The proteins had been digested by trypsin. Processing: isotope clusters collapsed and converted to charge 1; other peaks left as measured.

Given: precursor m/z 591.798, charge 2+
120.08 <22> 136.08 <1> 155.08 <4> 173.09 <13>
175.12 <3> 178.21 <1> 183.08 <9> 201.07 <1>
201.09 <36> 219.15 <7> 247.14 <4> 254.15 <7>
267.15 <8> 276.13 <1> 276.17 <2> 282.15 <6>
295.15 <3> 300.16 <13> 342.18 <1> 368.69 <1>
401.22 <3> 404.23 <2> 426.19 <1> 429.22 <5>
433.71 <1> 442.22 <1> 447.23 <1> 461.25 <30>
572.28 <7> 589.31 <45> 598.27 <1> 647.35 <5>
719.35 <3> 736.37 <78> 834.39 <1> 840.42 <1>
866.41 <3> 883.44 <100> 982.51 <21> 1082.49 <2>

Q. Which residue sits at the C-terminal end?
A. R, that is, arginine.

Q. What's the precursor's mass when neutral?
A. Multiplying (m/z − 1.00728) by 2 gives a neutral mass of 1181.581 Da.

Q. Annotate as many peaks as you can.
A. 175.12 y1 +R; 276.17 y2 +T; 404.23 y3 +Q; 461.25 y4 +G; 589.31 y5 +Q; 736.37 y6 +F; 368.69 y6^2; 883.44 y7 +F; 442.22 y7^2; 982.51 y8 +V; 201.09 b2 +EA; 300.16 b3 +V; 447.23 b4 +F; 572.28 y5-17; 719.35 y6-17; 866.41 y7-17; 433.71 y7-17^2; 183.08 b2-18; 282.15 b3-18; 429.22 b4-18; 173.09 a2; 219.15 int. VF-28; 247.14 int. VF; 267.15 int. FF-28; 276.13 int. FQ; 295.15 int. FF; 120.08 Imm-F

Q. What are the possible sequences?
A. EAVFFQGQTR
Conf.: almost certain, 99%
Next best: none found

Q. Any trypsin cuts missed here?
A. None present.

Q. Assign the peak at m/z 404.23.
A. m/z 404.23 is identified as y3, representing the last 3 residues (QTR), charge 1+.